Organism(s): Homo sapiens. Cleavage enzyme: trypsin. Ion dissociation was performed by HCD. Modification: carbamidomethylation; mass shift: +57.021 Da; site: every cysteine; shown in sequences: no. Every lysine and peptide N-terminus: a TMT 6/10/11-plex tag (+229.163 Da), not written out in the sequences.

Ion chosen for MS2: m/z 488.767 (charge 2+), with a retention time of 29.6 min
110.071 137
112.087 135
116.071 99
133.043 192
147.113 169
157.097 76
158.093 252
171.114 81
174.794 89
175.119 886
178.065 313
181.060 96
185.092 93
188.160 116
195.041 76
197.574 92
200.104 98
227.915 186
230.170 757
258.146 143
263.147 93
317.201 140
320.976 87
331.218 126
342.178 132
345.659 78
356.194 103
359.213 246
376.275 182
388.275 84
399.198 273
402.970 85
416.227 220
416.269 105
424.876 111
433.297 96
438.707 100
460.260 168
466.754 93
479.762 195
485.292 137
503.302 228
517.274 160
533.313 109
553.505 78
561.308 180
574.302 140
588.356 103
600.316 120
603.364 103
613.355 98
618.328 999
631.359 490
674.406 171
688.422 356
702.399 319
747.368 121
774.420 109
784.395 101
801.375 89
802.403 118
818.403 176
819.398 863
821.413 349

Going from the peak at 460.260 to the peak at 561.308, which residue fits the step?
With a residue mass of 101.048, threonine (T) matches the gap of 101.048.

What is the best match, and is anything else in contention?
ETTGPSR [strong]

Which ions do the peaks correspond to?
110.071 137 none
112.087 135 R-17 immonium
116.071 99 none
133.043 192 none
147.113 169 none
157.097 76 none
158.093 252 y1-17
171.114 81 none
174.794 89 none
175.119 886 y1
178.065 313 none
181.060 96 none
185.092 93 none
188.160 116 none
195.041 76 none
197.574 92 none
200.104 98 y4-17^2+
227.915 186 none
230.170 757 tag ion
258.146 143 none
263.147 93 none
317.201 140 none
320.976 87 none
331.218 126 a1
342.178 132 y3-17
345.659 78 none
356.194 103 none
359.213 246 b1
376.275 182 none
388.275 84 none
399.198 273 y4-17
402.970 85 none
416.227 220 y4
416.269 105 none
424.876 111 none
433.297 96 none
438.707 100 none
460.260 168 b2
466.754 93 none
479.762 195 prec-18^2+
485.292 137 none
503.302 228 none
517.274 160 y5
533.313 109 a3
553.505 78 none
561.308 180 b3
574.302 140 none
588.356 103 none
600.316 120 b4-18
603.364 103 none
613.355 98 none
618.328 999 b4
631.359 490 none
674.406 171 none
688.422 356 none
702.399 319 none
747.368 121 none
774.420 109 none
784.395 101 none
801.375 89 none
802.403 118 none
818.403 176 none
819.398 863 none
821.413 349 none